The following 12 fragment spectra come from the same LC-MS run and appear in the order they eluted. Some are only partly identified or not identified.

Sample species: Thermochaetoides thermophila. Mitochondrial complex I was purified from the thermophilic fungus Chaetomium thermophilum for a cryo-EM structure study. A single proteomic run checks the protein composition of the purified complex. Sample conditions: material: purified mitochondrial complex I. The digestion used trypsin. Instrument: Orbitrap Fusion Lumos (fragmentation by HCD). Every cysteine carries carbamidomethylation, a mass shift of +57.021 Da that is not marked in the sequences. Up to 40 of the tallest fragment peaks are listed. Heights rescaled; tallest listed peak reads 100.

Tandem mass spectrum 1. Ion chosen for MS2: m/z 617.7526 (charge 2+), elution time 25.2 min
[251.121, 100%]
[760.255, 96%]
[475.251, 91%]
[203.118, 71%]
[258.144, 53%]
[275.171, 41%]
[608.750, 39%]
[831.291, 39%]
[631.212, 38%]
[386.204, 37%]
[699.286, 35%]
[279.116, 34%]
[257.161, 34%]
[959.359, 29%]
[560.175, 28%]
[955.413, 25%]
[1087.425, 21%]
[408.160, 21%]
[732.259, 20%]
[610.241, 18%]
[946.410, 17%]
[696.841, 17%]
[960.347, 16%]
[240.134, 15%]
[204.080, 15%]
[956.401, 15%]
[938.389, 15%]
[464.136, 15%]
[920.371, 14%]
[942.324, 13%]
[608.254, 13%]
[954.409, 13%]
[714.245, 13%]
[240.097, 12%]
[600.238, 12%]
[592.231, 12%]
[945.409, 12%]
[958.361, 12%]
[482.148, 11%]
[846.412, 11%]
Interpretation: FMEQAEAEQK + an aluminium ion in place of three protons (+23.958 Da) (site open)
Confidence in the match: 90%
Taxon: Chaetomium thermophilum
Matched peaks:
275.171	y2
475.251	y4
699.286	y6
956.401	y8
1087.425	y9
279.116	b2
408.160	b3
760.255	b6
831.291	b7
257.161	y2-H2O
258.144	y2-NH3
386.204	y3-H2O
610.241	y5-H2O
938.389	y8-H2O
942.324	b8-H2O
251.121	a2
732.259	a6
608.750	precursor-H2O^2
482.148	internal EQAE(al)

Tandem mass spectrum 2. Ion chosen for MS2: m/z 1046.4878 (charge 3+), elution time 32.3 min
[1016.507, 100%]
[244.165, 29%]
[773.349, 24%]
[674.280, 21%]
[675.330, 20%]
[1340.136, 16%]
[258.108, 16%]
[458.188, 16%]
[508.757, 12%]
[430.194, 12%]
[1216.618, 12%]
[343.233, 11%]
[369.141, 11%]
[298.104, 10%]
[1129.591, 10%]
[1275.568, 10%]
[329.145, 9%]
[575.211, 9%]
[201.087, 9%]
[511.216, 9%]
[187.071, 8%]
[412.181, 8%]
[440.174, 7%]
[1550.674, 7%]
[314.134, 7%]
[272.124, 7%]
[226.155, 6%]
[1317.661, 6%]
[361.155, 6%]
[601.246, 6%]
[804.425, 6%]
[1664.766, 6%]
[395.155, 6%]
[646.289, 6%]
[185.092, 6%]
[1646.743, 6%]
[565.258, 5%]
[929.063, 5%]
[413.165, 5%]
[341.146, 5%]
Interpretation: AAEGEPSSSSTKPATDSESTSLPDTTCVVPK at M+1
Confidence in the match: 90%
Formula: C128H210N34O55S
Bond coverage: 10 of 30
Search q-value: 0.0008
Taxon: Chaetomium thermophilum
Matched peaks:
244.165	y2
343.233	y3
804.425	y7
1016.507	y9
508.757	y9^2
1129.591	y10
1216.618	y11
1317.661	y12
1340.136	y26^2
272.124	b3
329.145	b4
458.188	b5
226.155	y2-H2O
440.174	b5-H2O
430.194	a5
185.092	internal PS
187.071	internal EG
201.087	internal AE
258.108	internal AEG
314.134	internal EPS
361.155	internal TCV
413.165	internal EGEP
575.211	internal PDTTC
601.246	internal PATDSE
674.280	internal PDTTCV

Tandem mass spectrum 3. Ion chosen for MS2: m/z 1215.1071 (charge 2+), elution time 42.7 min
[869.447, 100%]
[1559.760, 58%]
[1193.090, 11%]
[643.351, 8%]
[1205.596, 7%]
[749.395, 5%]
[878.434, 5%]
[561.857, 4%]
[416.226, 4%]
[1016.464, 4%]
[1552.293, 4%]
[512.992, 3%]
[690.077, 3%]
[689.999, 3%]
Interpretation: TLLSEEEEIRLMDPEAGVGPSR at M+1
Confidence in the match: 60%
Alternatives: something else - 40%
Matched peaks:
416.226	y4
643.351	y7
869.447	y9
749.395	y14^2
878.434	y16^2
1559.760	b13
1205.596	precursor-H2O^2

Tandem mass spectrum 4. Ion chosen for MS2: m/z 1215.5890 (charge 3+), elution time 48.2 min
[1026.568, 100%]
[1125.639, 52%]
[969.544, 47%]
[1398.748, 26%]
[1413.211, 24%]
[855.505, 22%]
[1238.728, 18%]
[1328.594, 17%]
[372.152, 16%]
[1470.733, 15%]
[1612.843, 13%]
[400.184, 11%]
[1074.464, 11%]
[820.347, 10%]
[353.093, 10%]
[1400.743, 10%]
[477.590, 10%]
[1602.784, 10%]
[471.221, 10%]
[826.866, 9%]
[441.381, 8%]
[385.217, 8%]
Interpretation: ADVNASFDPASIERESDEVDVCIVGGGPAGLSAAIR
Confidence in the match: 90%
Formula: C153H246N44O57S
Precursor mass error: +0.8 ppm
Bond coverage: 12 of 35
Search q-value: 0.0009
Taxon: Chaetomium thermophilum
Matched peaks:
855.505	y9
969.544	y11
1026.568	y12
1125.639	y13
1238.728	y14
1398.748	y15
1612.843	y17
1413.211	y28^2
1470.733	y29^2
400.184	b4
471.221	b5
820.347	b8
1074.464	b20^2

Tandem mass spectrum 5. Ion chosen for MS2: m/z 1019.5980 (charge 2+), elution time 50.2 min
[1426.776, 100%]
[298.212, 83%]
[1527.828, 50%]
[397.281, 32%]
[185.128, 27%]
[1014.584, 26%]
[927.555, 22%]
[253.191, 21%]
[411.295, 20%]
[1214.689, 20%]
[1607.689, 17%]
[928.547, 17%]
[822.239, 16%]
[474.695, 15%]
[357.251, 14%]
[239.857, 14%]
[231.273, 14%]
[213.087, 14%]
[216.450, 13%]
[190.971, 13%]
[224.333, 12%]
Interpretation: LAILVTPDTVSPEVITQLK at M+1
Confidence in the match: 90%
Formula: C93H161N21O29
Bond coverage: 8 of 18
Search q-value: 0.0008
Taxon: Chaetomium thermophilum
Matched peaks:
927.555	y8
1014.584	y9
1214.689	y11
1426.776	y13
1527.828	y14
185.128	b2
298.212	b3
411.295	b4
213.087	internal PD
397.281	internal AILV

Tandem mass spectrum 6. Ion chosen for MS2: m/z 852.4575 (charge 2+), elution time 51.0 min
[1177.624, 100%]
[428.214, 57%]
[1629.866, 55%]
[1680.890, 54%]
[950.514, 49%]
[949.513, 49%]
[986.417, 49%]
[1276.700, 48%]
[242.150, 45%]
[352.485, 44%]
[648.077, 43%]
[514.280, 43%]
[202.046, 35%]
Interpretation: AAVDAVVEYLQQNKR
Confidence in the match: 90%
Formula: C74H122N22O24
Precursor mass error: +0.1 ppm
Bond coverage: 4 of 14
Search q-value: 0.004
Taxon: Chaetomium thermophilum
Matched peaks:
949.513	y7
1177.624	y9
1276.700	y10
242.150	b3
428.214	b5
950.514	y7 13C

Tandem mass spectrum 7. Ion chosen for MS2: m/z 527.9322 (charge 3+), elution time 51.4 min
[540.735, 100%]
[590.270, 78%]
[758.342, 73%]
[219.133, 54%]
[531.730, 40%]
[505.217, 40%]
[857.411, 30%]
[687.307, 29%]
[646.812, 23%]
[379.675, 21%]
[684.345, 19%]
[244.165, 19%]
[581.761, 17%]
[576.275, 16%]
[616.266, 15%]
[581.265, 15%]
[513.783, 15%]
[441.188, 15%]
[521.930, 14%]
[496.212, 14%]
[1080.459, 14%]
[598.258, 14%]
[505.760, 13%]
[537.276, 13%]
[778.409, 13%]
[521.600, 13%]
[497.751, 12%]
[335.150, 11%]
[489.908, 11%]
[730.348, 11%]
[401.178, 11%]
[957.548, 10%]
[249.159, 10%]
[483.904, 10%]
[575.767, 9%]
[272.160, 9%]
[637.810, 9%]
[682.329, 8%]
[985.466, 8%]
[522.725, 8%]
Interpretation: not identified

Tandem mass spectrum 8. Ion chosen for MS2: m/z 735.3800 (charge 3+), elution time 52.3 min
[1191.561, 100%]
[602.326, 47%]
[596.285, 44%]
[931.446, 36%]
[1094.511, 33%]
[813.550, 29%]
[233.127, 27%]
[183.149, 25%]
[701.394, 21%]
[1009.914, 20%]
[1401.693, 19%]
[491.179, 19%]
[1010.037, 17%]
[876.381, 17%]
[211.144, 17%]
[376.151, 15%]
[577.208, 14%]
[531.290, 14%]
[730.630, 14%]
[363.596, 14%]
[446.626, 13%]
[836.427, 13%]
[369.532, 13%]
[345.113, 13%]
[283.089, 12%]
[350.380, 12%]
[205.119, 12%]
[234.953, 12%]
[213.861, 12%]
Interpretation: AVSEFLGVPLPYDDVAQLRD
Confidence in the match: 90%
Formula: C100H154N24O32
Precursor mass error: +0.9 ppm
Bond coverage: 7 of 19
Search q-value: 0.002
Taxon: Chaetomium thermophilum
Matched peaks:
531.290	y4
602.326	y5
701.394	y6
931.446	y8
1094.511	y9
1191.561	y10
596.285	y10^2
1401.693	y12
183.149	internal PL-CO
211.144	internal PL
376.151	internal PYD
491.179	internal PYDD

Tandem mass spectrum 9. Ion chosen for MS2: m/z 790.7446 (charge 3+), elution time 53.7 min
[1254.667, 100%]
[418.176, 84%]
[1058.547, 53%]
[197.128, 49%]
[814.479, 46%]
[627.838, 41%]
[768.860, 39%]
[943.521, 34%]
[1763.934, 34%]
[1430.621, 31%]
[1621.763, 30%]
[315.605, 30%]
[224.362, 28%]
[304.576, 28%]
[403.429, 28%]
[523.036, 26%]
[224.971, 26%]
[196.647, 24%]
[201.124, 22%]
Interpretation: VVYAWENPGVPVDEVVNDVLR at M+1
Confidence in the match: 60%
Alternatives: something else - 40%
Matched peaks:
814.479	y7
943.521	y8
1058.547	y9
1254.667	y11
627.838	y11^2

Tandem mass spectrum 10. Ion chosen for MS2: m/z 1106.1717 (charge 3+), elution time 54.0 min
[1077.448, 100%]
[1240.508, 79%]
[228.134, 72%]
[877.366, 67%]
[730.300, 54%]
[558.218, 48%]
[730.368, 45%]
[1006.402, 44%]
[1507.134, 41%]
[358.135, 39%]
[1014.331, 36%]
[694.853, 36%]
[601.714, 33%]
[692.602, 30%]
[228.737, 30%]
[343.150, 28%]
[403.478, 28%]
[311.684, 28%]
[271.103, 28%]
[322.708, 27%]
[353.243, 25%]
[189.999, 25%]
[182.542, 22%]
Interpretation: VQLTEQGLKDFEALMDADAYAEFTAAESDH at M+1
Confidence in the match: 90%
Formula: C144H215N35O53S
Bond coverage: 11 of 29
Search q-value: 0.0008
Taxon: Chaetomium thermophilum
Matched peaks:
271.103	y2
358.135	y3
558.218	y5
730.300	y7
877.366	y8
1006.402	y9
1077.448	y10
1240.508	y11
228.134	b2
694.853	b12^2
730.368	b13^2

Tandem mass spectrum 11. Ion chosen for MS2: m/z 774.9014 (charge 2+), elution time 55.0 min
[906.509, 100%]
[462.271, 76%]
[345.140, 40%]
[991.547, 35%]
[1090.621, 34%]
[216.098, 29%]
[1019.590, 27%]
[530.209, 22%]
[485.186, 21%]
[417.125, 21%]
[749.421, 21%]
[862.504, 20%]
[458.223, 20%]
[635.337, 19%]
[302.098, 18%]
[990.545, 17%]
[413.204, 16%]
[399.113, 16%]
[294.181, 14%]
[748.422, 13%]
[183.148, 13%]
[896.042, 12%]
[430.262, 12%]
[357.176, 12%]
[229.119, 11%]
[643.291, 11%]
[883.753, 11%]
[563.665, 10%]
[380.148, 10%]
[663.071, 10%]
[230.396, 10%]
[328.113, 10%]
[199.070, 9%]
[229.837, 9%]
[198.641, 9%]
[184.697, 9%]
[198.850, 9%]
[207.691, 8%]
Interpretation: DN(deam)GEILPFSIPAFK
Confidence in the match: 90%
Formula: C73H109N15O22
Precursor mass error: +0.7 ppm
Bond coverage: 5 of 13
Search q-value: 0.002
Taxon: Chaetomium thermophilum
Matched peaks:
294.181	y2
462.271	y4
906.509	y8
1019.590	y9
417.125	b4
530.209	b5
643.291	b6
399.113	b4-H2O
302.098	internal N(deam)GE

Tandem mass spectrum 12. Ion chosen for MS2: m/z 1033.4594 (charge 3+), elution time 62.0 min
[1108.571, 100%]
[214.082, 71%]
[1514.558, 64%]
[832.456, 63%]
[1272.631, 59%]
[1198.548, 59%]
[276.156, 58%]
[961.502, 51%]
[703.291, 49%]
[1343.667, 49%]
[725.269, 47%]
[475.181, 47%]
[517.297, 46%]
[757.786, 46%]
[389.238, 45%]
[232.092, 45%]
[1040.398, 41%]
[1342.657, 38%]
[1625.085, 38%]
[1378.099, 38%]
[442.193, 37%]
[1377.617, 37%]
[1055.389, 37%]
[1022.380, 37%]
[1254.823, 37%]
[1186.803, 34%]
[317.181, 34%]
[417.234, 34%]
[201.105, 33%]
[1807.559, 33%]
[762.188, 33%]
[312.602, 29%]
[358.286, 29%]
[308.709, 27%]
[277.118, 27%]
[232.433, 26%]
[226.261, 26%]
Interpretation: SSGLDQDPMSPDFDLEAYFEALMQLKE with a sodium ion in place of a proton (+21.982 Da) (unlocalised)
Confidence in the match: 40%
Alternatives: something else - 60%
Matched peaks:
276.156	y2
389.238	y3
517.297	y4
832.456	y7
961.502	y8
1108.571	y9
1342.657	y11
1198.548	y20^2
1377.617	y23^2
232.092	b3
703.291	b7
1514.558	b14
214.082	b3-H2O
442.193	b5-H2O
277.118	internal FE
1343.667	y11 13C